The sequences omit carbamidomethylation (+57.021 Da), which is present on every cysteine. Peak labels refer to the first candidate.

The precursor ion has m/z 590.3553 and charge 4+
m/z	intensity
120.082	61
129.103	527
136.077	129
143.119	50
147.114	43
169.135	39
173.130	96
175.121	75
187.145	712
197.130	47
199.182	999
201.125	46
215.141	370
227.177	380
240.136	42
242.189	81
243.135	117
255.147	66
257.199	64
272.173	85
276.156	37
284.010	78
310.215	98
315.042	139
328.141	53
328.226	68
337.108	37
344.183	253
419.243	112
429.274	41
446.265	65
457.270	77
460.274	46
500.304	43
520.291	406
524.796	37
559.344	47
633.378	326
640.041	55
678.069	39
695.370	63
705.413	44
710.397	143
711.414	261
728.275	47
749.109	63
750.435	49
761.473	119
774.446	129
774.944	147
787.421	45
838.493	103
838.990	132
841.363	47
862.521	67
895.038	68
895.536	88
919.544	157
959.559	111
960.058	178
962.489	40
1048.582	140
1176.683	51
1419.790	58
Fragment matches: 175.12 -> y1+, 272.17 -> y2+, 419.24 -> y3+, 520.29 -> y4+, 633.38 -> y5+, 761.47 -> y6+, 862.52 -> y7+, 919.54 -> y8+, 460.27 -> y8++, 1048.58 -> y9+, 524.80 -> y9++, 1176.68 -> y10+, 1419.79 -> y12+, 710.40 -> y12++, 774.45 -> y13++, 838.49 -> y14++, 895.04 -> y15++, 959.56 -> y16++, 640.04 -> y16+++, 711.41 -> y18+++, 749.11 -> y19+++, 227.18 -> b2+, 328.23 -> b3+, 255.15 -> y2-NH3+, 310.22 -> b3-H2O+, 199.18 -> a2+, 187.15 -> internal LT-CO, 197.13 -> internal LT-H2O, 215.14 -> internal LT, 242.19 -> internal IK, 243.14 -> internal IE, 257.20 -> internal KK, 344.18 -> internal TIE, 457.27 -> internal LTIE, 500.30 -> internal KKGW, 120.08 -> imm F, 774.94 -> y13++ 13C, 838.99 -> y14++ 13C, 895.54 -> y15++ 13C, 960.06 -> y16++ 13C
Top hit: ILTIEIKKGWKEGTKITFPR [99%]
Precursor error: +3.6 ppm
Precursor neutral mass: 2357.392 Da
Order not shown by the fragments: G9-W10

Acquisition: Origin (species): Homo sapiens. Peptides were produced with trypsin as the protease. Fragmentation by HCD.